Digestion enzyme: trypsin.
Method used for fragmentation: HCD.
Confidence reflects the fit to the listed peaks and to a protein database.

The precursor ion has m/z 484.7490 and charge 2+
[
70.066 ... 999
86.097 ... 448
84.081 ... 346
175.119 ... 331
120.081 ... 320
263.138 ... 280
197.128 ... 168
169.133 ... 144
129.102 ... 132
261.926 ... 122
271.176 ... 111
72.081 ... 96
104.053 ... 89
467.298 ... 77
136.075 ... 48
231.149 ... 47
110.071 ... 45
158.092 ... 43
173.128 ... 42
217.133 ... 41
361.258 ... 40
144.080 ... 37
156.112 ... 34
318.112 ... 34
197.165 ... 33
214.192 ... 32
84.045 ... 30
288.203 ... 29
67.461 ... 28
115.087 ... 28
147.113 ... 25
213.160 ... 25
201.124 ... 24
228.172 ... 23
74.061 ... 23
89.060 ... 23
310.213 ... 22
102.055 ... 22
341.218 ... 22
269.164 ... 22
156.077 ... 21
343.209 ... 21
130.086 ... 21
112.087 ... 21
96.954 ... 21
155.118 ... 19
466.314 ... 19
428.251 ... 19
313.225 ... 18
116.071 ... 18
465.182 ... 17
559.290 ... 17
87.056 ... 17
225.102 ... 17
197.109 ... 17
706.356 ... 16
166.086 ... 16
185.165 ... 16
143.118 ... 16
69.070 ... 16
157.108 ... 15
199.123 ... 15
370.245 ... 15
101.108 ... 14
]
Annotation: 70.066 P immonium | 84.081 K-NH3 immonium | 86.097 L/I immonium | 101.108 a1 | 104.053 M immonium | 120.081 F immonium | 166.086 y1 | 214.192 a2 | 263.138 y2 | 313.225 b3 | 318.112 int. ADM | 428.251 b4 | 465.182 int. ADMF | 559.290 b5 | 706.356 b6
Shortlist:
1) KIADMFPF [0.55]